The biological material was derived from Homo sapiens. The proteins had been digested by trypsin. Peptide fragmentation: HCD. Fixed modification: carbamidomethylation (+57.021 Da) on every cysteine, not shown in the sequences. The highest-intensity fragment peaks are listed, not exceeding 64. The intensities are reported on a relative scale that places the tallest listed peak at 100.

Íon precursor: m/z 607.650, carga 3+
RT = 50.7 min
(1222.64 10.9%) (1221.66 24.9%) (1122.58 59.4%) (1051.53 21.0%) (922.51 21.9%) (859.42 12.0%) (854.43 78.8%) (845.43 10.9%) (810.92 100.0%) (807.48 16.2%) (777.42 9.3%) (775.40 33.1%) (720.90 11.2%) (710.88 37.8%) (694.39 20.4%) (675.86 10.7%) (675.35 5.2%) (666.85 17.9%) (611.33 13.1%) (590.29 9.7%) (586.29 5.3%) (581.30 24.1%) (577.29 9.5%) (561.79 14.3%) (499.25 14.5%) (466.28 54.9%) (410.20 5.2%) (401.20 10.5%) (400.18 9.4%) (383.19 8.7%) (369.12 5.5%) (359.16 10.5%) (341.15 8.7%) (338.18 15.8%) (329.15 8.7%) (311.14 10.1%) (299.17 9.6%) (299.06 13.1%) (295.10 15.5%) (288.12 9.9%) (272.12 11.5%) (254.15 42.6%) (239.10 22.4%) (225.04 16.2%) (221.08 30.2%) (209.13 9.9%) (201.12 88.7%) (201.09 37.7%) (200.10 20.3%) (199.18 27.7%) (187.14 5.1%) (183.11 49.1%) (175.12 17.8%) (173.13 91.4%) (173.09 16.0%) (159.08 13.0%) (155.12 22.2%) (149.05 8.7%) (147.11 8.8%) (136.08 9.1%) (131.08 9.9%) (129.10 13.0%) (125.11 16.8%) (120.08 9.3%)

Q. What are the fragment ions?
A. internal-SA-28 at 131.08 | imm(Y) at 136.08 | internal-SA at 159.08 | internal-AQ(deam)-28 at 173.09 | a2 at 173.13 | y1 at 175.12 | b2-18 at 183.11 | internal-AQ at 200.10 | internal-AQ(deam) at 201.09 | b2 at 201.12 | b3-18 at 254.15 | internal-AQ(deam)A at 272.12 | internal-SAQ(deam) at 288.12 | internal-AQV at 299.17 | internal-Q(deam)AQ at 329.15 | y2 at 338.18 | internal-SAQ(deam)A at 359.16 | b4-18 at 383.19 | internal-AQ(deam)AQ at 400.18 | b4 at 401.20 | y3 at 466.28 | y9^2+ at 561.79 | y4 at 581.30 | y10^2+ at 611.33 | y11-17^2+ at 666.85 | y11^2+ at 675.35 | y5 at 694.39 | y12^2+ at 710.88 | y13^2+ at 775.40 | y6 at 807.48 | y14^2+ at 810.92 | y15-18^2+ at 845.43 | y15^2+ at 854.43 | y9 at 1122.58 | b12-18 at 1222.64

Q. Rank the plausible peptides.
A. LSAQ(deam)AQVAEDILDKYR - 0.99

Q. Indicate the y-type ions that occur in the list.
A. y1, y2, y3, y4, y5, y6, y9, y10, y11, y12, y13, y14 and y15.

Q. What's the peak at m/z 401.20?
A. The identity of the m/z 401.20 peak is b4: the first 4 residues (LSAQ), charge 1+.

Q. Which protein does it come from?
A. GTPase-activating protein and VPS9 domain-containing protein 1 (GAPVD1, Q14C86), residues 1022 to 1037.